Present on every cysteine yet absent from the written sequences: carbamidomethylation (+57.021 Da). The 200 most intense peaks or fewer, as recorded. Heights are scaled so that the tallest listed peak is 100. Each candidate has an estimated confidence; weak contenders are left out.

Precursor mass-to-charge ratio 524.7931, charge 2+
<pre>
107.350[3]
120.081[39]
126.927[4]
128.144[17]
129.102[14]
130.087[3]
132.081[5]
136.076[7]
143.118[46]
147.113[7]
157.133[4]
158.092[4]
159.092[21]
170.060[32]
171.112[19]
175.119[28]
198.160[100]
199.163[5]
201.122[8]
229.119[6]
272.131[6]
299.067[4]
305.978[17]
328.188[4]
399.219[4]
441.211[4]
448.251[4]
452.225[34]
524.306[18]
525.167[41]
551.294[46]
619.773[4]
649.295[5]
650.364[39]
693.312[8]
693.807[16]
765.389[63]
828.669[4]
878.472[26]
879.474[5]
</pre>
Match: GLLDVVYNR (99%)
Modified residues: none
Chemical formula: C47H77N13O14
Calculated monoisotopic mass: 1047.5713 Da
Matched intensity: 47%
Protein's organism: Clostridioides difficile
Precursor neutral mass: 1047.572 Da
Order not fixed by the main ion series: G1-L2, Y7-N8
Fragment ions: y_6 = 765.389; y_4 = 551.294; a_2 = 143.118; y_5 = 650.364; y_3 = 452.225; y_1 = 175.119; y_7 = 878.472; b_2 = 171.112; LD-CO internal = 201.122; imm(Y) = 136.076; y_2-NH3 = 272.131; LD internal = 229.119; y_7 isotope = 879.474; y_1-NH3 = 158.092; b_4 = 399.219; LDV internal = 328.188

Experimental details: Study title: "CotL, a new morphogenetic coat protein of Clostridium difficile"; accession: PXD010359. The sample was taken from Clostridioides difficile 630. The sample: strain: 630; material: spores; extract: total spore proteins, urea 8 M. The digestion used trypsin. Fragment spectra were generated by HCD and measured on Q Exactive HF.